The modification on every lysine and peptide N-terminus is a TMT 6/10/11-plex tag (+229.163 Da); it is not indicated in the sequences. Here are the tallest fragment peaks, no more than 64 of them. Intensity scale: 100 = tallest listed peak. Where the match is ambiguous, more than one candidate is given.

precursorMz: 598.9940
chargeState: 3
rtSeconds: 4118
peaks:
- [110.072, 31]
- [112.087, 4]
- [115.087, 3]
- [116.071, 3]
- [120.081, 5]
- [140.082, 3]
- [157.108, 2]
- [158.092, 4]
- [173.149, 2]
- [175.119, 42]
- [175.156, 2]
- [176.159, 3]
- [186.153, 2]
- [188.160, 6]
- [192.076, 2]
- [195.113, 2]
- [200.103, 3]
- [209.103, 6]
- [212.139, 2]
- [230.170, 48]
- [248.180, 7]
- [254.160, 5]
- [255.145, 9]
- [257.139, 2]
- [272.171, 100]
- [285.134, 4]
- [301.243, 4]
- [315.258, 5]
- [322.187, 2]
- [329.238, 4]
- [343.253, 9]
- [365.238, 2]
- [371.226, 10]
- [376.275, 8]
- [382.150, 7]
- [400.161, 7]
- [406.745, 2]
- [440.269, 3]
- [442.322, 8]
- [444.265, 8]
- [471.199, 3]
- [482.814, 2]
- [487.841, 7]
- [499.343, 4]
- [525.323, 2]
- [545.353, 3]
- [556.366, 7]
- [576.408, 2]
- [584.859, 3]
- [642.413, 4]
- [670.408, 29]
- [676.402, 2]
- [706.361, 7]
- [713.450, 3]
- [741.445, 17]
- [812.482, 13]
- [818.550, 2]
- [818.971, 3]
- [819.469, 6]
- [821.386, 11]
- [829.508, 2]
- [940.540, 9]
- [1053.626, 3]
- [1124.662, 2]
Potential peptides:
- IVGGNAAQLAHFDPR, 99%
Molecular formula: C77[13C]4H128N23[15N]O22
Error: -7.7 ppm
Share of listed intensity explained: 74%
Bonds covered: 12 of 14
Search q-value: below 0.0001
Protein match: Glycerol-3-phosphate dehydrogenase [NAD(+)] (GPD1, A0A3Q2HV72)
Residues: 21-35
Organism: Equus caballus
Residues whose order the peaks leave open: H11-D13
Interpreted peaks: y1 (175.119), y2 (272.171), b1 (343.253), b2 (442.322), b3 (499.343), b4 (556.366), b5 (670.408), b6 (741.445), b7 (812.482), b8 (940.540), b9 (1053.626), b10 (1124.662), y1-H2O (157.108), y1-NH3 (158.092), y2-H2O (254.160), y2-NH3 (255.145), a1 (315.258), a5 (642.413), a6 (713.450), int. AQ (200.103), int. AH (209.103), int. HF-CO (257.139), int. HF (285.134), int. LAH (322.187), int. HFD (400.161), int. AHFD (471.199), Imm-H (110.072), Imm-R-NH3 (112.087), Imm-F (120.081), intact tag (230.170)

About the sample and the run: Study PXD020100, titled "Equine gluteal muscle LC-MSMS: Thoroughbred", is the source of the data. Sample from Equus caballus. Snap-frozen gluteus medius lysed in RIPA with protease inhibitors, FASP trypsin digestion, TMT11 labelling, fractionation, 125 min PepMap RSLC nanoLC, Q Exactive HF-X, top-20 HCD (120k MS1, 45k MS2). Experimental condition: strain: Thoroughbred; material: gluteus medius muscle; mixed groups: 5 RER-susceptible and 5 control horses in one TMT11 multiplex. Protein digestion was performed with trypsin.